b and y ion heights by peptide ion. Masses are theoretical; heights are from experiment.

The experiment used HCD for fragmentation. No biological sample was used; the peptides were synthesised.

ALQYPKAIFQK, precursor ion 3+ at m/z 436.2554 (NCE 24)
147.113	4	y1
185.128	21	b2
275.171	2	y2
313.187	4	b3
367.732	2	y6++
416.258	17	y7++
422.240	7	y3
497.790	31	y8++
535.324	3	y4
561.819	100	y9++
606.361	6	y5
618.361	39	y10++
734.456	2	y6
772.435	1	b7
831.509	22	y7
994.572	2	y8

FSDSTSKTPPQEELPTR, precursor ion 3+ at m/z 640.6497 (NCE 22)
235.108	35	b2
350.135	15	b3
372.698	1	y6++
373.219	23	y3
437.167	10	b4
476.225	6	b9++
485.254	7	y8++
486.303	11	y4
524.751	3	b10++
533.780	69	y9++
538.214	6	b5
584.304	11	y10++
588.780	13	b11++
615.346	14	y5
625.246	1	b6
648.351	11	y11++
653.302	11	b12++
691.867	46	y12++
717.823	15	b13++
742.391	39	y13++
744.389	24	y6
753.341	6	b7
774.365	8	b14++
785.907	38	y14++
843.421	100	y15++
854.389	24	b8
872.447	7	y7
886.937	35	y16++
951.442	3	b9
969.500	8	y8
1066.553	7	y9
1167.600	1	y10
1176.553	3	b11

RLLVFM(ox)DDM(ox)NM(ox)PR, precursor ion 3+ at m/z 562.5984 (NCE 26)
175.119	3	y1
270.192	4	b2
272.172	55	y2
315.210	7	b5++
340.646	5	y5++
383.277	25	b3
388.728	13	b6++
398.160	4	y6++
419.207	13	y3
455.673	6	y7++
482.345	100	b4
503.755	4	b8++
529.191	12	y8++
533.250	34	y4
577.273	4	b9++
602.725	12	y9++
629.413	93	b5
634.294	6	b10++
680.285	23	y5
707.812	9	b11++
776.449	14	b6
795.312	16	y6
891.476	9	b7
910.339	46	y7
1006.503	11	b8
1057.375	7	y8

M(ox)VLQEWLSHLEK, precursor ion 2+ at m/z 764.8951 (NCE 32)
147.113	13	y1
247.111	100	b2
276.155	15	y2
360.195	86	b3
389.239	20	y3
488.254	10	b4
526.298	32	y4
570.779	2	b9++
585.301	3	y9++
613.330	61	y5
617.296	11	b5
641.843	15	y10++
691.377	2	y11++
726.414	35	y6
803.376	4	b6
912.494	49	y7
916.460	2	b7
1003.492	2	b8
1041.536	54	y8
1140.551	2	b9
1169.595	42	y9
1253.635	2	b10
1282.679	60	y10
1381.747	4	y11

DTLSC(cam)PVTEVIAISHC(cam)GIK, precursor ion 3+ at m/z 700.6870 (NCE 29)
147.113	21	y1
217.082	31	b2
260.197	7	y2
317.218	3	y3
330.166	12	b3
417.198	10	b4
477.249	4	y4
499.776	2	y9++
614.308	7	y5
664.356	9	y12++
713.890	4	y13++
762.416	100	y14++
814.424	18	y7
842.431	44	y15++
885.461	28	y8
885.948	55	y16++
942.490	17	y17++
998.545	20	y9
1097.614	8	y10
1226.656	6	y11
1327.704	9	y12

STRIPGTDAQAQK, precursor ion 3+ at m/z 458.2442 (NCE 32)
147.113	39	y1
189.087	12	b2
229.640	3	b4++
237.637	1	y4++
273.156	4	y5++
275.171	20	y2
278.166	7	b5++
306.677	7	b6++
345.188	86	b3
346.208	57	y3
357.201	8	b7++
381.193	2	y7++
414.714	9	b8++
450.233	12	b9++
458.272	100	b4
474.267	34	y4
545.304	62	y5
592.823	13	y11++
612.346	64	b6
643.347	14	y12++
660.331	56	y6
713.394	11	b7
761.379	11	y7
818.400	17	y8
828.421	28	b8
899.458	6	b9
915.453	3	y9

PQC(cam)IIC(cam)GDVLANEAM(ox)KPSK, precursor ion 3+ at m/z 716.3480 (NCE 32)
147.113	7	y1
226.119	46	b2
234.145	8	y2
331.198	46	y3
386.149	47	b3
403.707	2	y7++
459.293	19	y4
460.729	11	y8++
496.247	13	y9++
499.233	62	b4
552.790	11	y10++
602.324	3	y11++
606.328	12	y5
612.317	71	b5
677.365	30	y6
688.348	4	y13++
768.363	12	y14++
772.348	12	b6
806.408	19	y7
824.905	12	y15++
829.370	5	b7
881.447	6	y16++
920.451	47	y8
944.396	100	b8
961.463	12	y17++
991.488	57	y9
1043.465	43	b9
1104.572	23	y10
1156.549	4	b10
1203.640	4	y11
1227.586	1	b11
1318.667	2	y12
1375.689	6	y13
1535.719	5	y14
1648.803	2	y15

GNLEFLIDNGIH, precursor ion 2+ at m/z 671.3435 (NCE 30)
156.077	60	y1
172.072	100	b2
269.161	8	y2
285.156	63	b3
326.182	16	y3
414.198	24	b4
440.225	35	y4
555.252	61	y5
561.267	11	b5
668.336	91	y6
674.351	8	b6
781.420	66	y7
928.489	91	y8
1057.531	34	y9
1170.615	7	y10

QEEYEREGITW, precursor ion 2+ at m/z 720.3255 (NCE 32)
205.097	85	y1
258.108	19	b2
306.145	100	y2
387.151	8	b3
511.215	6	b8++
618.281	14	b10++
761.394	26	y6
890.437	31	y7
964.401	7	b7
1021.422	19	b8
1053.500	46	y8
1134.506	28	b9
1182.543	81	y9
1235.554	11	b10
1311.585	18	y10

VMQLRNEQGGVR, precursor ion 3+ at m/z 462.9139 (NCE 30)
175.119	11	y1
231.116	6	b2
359.175	2	b3
388.230	11	y4
458.241	7	y8++
514.783	27	y9++
516.289	4	y5
578.813	100	y10++
644.333	59	y11++
645.331	24	y6
759.374	3	y7